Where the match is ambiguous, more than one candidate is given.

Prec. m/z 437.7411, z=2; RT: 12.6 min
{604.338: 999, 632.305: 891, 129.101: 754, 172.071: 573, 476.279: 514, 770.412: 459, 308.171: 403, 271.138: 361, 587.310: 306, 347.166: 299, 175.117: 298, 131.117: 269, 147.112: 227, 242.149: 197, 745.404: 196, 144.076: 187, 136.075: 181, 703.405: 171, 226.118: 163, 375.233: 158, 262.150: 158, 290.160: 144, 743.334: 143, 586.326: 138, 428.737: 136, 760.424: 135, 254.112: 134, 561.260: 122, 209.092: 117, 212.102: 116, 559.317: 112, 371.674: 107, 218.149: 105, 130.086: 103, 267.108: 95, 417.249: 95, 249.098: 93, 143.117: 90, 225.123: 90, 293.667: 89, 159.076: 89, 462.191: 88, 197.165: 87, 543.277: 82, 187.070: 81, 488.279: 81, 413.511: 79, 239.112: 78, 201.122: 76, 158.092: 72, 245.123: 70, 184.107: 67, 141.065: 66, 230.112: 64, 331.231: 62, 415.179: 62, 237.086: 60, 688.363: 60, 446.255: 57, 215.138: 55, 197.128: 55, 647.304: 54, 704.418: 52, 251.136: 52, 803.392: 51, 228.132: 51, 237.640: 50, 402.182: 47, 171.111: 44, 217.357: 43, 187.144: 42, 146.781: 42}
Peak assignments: a2 (144.076), y1-NH3 (158.092), b2 (172.071), y1 (175.117), y2-NH3 (245.123), b3-NH3 (254.112), y2 (262.150), b3 (271.138), y5-H2O^2+ (293.667), y3 (375.233), prec-H2O^2+ (428.737), y4 (476.279), y5-H2O (586.326), y5-NH3 (587.310), y5 (604.338), y6 (703.405), y7 (760.424)
Top hit: NGVQTISR (prob. 99%)
Elemental formula: C35H63N13O13; Theoretical neutral mass: 873.4668 Da; Mass error: +0.9 ppm; Explained intensity: 38%; Bonds covered: 7 of 7; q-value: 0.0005; From protein: U6 snRNA-specific terminal uridylyltransferase (usip-1, Q23652); Protein positions: 646-653; Measured neutral mass: 873.468 Da; Stretches of unproven order: none

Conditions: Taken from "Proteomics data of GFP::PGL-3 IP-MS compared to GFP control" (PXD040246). Derived from Caenorhabditis elegans. Digestion of the proteins employed trypsin. Measured on Orbitrap Exploris 480 (HCD).